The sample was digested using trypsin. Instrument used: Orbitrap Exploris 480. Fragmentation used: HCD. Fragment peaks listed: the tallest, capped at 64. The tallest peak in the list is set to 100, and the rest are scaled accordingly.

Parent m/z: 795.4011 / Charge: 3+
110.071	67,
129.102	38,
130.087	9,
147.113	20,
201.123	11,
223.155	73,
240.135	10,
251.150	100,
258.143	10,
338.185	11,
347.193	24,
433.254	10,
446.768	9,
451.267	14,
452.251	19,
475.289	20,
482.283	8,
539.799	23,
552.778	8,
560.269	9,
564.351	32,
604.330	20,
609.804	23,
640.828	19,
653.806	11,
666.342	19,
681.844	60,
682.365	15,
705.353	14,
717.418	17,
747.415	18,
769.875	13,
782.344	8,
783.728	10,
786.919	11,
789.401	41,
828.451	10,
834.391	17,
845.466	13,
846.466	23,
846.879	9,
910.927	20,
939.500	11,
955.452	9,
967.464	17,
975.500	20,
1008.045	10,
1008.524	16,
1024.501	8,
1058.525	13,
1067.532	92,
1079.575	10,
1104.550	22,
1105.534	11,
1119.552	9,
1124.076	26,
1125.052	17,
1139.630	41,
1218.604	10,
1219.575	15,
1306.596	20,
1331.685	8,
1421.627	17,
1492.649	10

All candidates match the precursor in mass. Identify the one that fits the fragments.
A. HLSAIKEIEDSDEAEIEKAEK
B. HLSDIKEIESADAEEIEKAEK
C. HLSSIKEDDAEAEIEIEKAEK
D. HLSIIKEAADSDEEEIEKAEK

The answer is D, HLSIIKEAADSDEEEIEKAEK. Matched b and y ions: 16 for A, 16 for B, 14 for C and 33 for D.

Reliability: confident, 99%
Peak labels: 147.113 = y1; 347.193 = y3; 475.289 = y4; 604.330 = y5; 717.418 = y6; 846.466 = y7; 975.500 = y8; 1104.550 = y9; 552.778 = y9^2+; 1219.575 = y10; 1306.596 = y11; 653.806 = y11^2+; 1421.627 = y12; 1492.649 = y13; 782.344 = y14^2+; 846.879 = y15^2+; 910.927 = y16^2+; 967.464 = y17^2+; 1067.532 = y19^2+; 1124.076 = y20^2+; 251.150 = b2; 338.185 = b3; 451.267 = b4; 564.351 = b5; 446.768 = b8^2+; 482.283 = b9^2+; 539.799 = b10^2+; 640.828 = b12^2+; 705.353 = b13^2+; 769.875 = b14^2+; 834.391 = b15^2+; 955.452 = b17^2+; 1119.552 = b20^2+; 129.102 = y1-H2O; 130.087 = y1-NH3; 258.143 = y2-H2O; 828.451 = y7-H2O; 1058.525 = y19-H2O^2+; 433.254 = b4-H2O; 223.155 = a2; 789.401 = p-H2O^3+; 201.123 = int(LS); 110.071 = imm(H)